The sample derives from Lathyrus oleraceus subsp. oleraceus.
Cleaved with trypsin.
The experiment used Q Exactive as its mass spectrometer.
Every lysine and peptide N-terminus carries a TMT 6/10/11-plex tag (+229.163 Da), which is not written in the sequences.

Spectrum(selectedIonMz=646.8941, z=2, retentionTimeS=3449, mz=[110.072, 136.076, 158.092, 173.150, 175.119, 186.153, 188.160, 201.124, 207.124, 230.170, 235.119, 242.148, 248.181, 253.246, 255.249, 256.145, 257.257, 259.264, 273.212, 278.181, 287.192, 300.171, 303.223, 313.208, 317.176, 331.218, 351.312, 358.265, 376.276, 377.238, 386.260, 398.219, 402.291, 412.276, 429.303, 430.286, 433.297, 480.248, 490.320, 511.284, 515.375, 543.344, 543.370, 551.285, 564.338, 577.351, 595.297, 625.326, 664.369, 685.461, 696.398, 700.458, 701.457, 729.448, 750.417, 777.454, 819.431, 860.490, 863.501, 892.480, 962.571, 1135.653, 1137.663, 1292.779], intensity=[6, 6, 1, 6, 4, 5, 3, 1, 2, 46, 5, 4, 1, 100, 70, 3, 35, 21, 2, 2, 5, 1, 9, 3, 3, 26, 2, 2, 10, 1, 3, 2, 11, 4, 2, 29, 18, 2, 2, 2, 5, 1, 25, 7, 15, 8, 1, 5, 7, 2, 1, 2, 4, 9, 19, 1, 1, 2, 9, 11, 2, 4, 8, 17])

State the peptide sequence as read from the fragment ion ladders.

Precursor m/z 646.8941 at 2+ works out to 1291.774 Da neutral mass.

The y series goes from the C-terminus, and its starting value is water plus a proton (19.018):
y1 376.276: +357.258 = K(+229.16)
y2 433.297: +57.021 = G
y3 564.338: +131.041 = M
y4 750.417: +186.079 = W
y5 863.501: +113.084 = L/I
y6 962.571: +99.070 = V
MH+ - last y ion: 330.21 = T with the terminal +229.16

b series from the N-terminal end, starting value H+ (1.007):
b1 331.218: +330.211 = T with the terminal +229.16
b2 430.286: +99.068 = V
b3 543.370: +113.084 = L/I
b4 729.448: +186.078 = W
b5 860.490: +131.042 = M
What remains between the final b ion and the whole peptide (MH+, less water)? 414.28 = a gap (could be G + K(+229.16), in either order)

The peptide matched here is TVIWMGK; its mass is calculated as 1291.773 Da. The mass differences alone cannot distinguish L from I.

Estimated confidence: firm
Peak labels: [(230.170, "whole tag"), (303.223, "a1"), (331.218, "b1"), (358.265, "y1-H2O"), (376.276, "y1"), (402.291, "a2"), (412.276, "b2-H2O"), (430.286, "b2"), (433.297, "y2"), (515.375, "a3"), (543.370, "b3"), (564.338, "y3"), (701.457, "a4"), (729.448, "b4"), (750.417, "y4"), (860.490, "b5"), (863.501, "y5"), (962.571, "y6"), (1292.779, "precursor")]